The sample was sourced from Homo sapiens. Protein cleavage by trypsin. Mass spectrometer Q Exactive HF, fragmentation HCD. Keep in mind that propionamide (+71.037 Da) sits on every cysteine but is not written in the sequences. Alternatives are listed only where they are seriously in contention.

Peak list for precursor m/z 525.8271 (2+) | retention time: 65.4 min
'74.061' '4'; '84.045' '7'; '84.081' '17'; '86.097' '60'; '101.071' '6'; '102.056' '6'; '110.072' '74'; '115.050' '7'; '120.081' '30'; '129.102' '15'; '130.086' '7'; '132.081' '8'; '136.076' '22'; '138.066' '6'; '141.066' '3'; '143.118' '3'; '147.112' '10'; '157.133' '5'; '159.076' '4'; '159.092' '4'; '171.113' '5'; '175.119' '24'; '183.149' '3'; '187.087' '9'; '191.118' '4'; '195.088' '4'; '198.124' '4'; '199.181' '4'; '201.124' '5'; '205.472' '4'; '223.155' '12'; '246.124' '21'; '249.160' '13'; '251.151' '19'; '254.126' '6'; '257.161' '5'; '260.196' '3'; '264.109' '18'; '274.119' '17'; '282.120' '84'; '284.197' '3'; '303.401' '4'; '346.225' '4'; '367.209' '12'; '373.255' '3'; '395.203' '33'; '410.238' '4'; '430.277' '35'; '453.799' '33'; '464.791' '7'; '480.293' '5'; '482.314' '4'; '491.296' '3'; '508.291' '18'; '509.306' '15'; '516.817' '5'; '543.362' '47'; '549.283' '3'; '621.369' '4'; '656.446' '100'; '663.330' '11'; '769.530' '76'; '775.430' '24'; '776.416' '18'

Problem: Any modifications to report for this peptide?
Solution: None.

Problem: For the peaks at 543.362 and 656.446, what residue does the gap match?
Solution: The step is 113.084; leucine or isoleucine (L/I) has residue mass 113.084 and matches it.

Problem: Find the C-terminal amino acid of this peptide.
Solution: R (arginine).

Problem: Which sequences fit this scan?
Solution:
1. SGHLLLGVVR	0.99

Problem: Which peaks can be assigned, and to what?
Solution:
| m/z | ion |
|---|---|
| 175.119 | y1 |
| 373.255 | y3 |
| 430.277 | y4 |
| 543.362 | y5 |
| 656.446 | y6 |
| 769.530 | y7 |
| 453.799 | y8^2 |
| 482.314 | y9^2 |
| 282.120 | b3 |
| 395.203 | b4 |
| 508.291 | b5 |
| 621.369 | b6 |
| 257.161 | y2-NH3 |
| 264.109 | b3-H2O |
| 254.126 | a3 |
| 367.209 | a4 |
| 480.293 | a5 |
| 516.817 | precursor-H2O^2 |
| 143.118 | LG-CO internal |
| 171.113 | LG internal |
| 195.088 | GH internal |
| 223.155 | HL-CO internal |
| 251.151 | HL internal |
| 284.197 | LLG internal |
| 86.097 | imm L/I |
| 110.072 | imm H |